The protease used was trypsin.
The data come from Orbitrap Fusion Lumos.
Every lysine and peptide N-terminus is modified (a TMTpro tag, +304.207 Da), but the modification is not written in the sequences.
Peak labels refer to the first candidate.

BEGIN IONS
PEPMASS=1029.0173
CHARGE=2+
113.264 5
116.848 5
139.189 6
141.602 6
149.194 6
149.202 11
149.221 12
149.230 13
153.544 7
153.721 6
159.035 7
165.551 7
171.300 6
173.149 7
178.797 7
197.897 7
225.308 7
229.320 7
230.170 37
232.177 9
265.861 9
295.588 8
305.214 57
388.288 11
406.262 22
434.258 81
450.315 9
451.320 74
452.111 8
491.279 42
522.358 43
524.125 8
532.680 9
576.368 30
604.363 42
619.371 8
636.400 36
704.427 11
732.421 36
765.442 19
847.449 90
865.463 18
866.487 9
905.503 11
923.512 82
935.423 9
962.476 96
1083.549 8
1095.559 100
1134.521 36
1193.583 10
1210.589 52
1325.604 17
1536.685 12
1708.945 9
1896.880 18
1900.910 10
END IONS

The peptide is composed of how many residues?
Number of residues: 14.

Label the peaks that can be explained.
305.214 whole tag
406.262 a1
434.258 b1
451.320 y1
491.279 b2
522.358 y2
576.368 a3
604.363 b3
619.371 y3-NH3
636.400 y3
704.427 a4
732.421 b4
765.442 y4
847.449 b5
866.487 y5
905.503 y6-H2O
923.512 y6
962.476 b6
1095.559 y8
1134.521 b8
1210.589 y9
1325.604 y10

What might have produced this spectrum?
EGLQDN(+0.98)GDGTENAK, probability 0.99

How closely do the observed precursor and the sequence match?
The error is -0.3 ppm relative to the theoretical m/z of 1029.0176.

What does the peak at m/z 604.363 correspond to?
Ion b3 is the peak at m/z 604.363: the first 3 residues (EGL), charge 1+.

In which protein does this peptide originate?
Solute carrier organic anion transporter family member 1A4 (Slco1a4, Q9EP96), residues 273 to 286; number of other genes with the same peptide: 2.